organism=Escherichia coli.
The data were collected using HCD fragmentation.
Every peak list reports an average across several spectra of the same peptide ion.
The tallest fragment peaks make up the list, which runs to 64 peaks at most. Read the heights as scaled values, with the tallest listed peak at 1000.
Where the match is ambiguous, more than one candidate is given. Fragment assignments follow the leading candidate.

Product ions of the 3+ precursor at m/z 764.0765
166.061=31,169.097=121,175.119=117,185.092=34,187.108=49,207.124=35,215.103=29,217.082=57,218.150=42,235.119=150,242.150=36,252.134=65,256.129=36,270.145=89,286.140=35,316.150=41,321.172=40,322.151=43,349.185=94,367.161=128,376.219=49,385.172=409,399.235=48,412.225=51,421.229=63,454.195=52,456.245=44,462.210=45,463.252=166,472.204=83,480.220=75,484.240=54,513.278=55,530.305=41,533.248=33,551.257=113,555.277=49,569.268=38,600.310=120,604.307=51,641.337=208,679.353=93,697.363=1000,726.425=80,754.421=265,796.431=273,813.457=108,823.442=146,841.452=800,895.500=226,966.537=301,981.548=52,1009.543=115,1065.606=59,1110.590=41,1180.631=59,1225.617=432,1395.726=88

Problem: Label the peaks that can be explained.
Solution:
- 169.097: int(PA)
- 185.092: int(SP)
- 187.108: int(DV-28)
- 207.124: int(PH-28)
- 215.103: int(DV)
- 217.082: int(TD)
- 218.150: y2
- 235.119: int(PH)
- 242.150: int(QL)
- 252.134: int(PAT-18)
- 256.129: int(SPA)
- 270.145: int(PAT)
- 286.140: int(DVA)
- 316.150: int(TDV)
- 321.172: b5^2
- 322.151: int(PHS)
- 349.185: y7^2
- 376.219: y4
- 385.172: int(PATD)
- 399.235: b3
- 412.225: b7-18^2
- 421.229: b7^2
- 463.252: y5
- 480.220: int(PHSSA)
- 484.240: int(PATDV)
- 513.278: b4
- 551.257: int(PHSSAA)
- 555.277: int(PATDVA)
- 600.310: y6
- 604.307: b11-18^2
- 641.337: b5
- 679.353: y7-18
- 697.363: y7
- 726.425: a6
- 754.421: b6
- 796.431: y8
- 813.457: a7
- 823.442: b7-18
- 841.452: b7
- 895.500: y9
- 966.537: y10
- 981.548: a9
- 1009.543: b9
- 1065.606: y11
- 1110.590: b10
- 1180.631: y12
- 1225.617: b11
- 1395.726: b13

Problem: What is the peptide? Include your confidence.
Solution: RLENQLSPATDVAVVPHSSAAK, probability 99%

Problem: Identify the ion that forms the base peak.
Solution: At m/z 697.363: y7, corresponding to the last 7 residues (PHSSAAK), charge 1+.

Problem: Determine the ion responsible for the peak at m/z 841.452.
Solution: Peak at m/z 841.452, assigned b7: the first 7 residues (RLENQLS), charge 1+.

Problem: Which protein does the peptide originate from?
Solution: Lipopolysaccharide assembly protein A (lapA, P0ACV4), residues 80 to 101.

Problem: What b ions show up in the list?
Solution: b3, b4, b5, b6, b7, b9, b10, b11 and b13.